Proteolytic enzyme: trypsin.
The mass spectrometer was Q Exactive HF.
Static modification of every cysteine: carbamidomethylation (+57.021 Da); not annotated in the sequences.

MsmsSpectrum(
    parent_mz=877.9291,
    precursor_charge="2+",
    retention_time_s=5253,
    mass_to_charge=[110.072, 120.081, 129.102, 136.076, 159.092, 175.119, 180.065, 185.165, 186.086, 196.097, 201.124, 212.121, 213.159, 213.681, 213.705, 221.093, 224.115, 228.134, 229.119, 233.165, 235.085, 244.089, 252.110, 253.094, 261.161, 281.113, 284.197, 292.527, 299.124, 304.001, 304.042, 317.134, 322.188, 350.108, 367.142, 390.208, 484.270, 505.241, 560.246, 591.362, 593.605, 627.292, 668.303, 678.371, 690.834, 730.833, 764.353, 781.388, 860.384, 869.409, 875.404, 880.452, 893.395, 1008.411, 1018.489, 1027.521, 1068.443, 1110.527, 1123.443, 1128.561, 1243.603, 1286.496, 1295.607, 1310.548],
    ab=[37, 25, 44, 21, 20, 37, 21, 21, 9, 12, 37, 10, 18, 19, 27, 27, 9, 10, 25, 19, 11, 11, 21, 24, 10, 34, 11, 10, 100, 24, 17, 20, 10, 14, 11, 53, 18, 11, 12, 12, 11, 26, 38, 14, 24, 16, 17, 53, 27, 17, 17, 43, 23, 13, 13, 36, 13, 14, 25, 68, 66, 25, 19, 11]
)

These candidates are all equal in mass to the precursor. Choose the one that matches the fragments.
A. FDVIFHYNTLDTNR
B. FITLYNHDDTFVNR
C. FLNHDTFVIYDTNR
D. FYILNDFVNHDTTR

Option: C; peptide: FLNHDTFVIYDTNR.

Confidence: 99%
Annotation: 110.072 immonium H, 120.081 immonium F, 136.076 immonium Y, 175.119 y1, 185.165 VI-CO internal, 213.159 VI internal, 224.115 NH-CO internal, 228.134 LN internal, 233.165 a2, 252.110 NH internal, 253.094 HD internal, 261.161 b2, 390.208 y3, 505.241 y4, 627.292 b5, 668.303 y5, 690.834 y11(2+), 764.353 y6-NH3, 781.388 y6, 869.409 precursor-NH3(2+), 875.404 b7, 880.452 y7, 1027.521 y8, 1128.561 y9, 1243.603 y10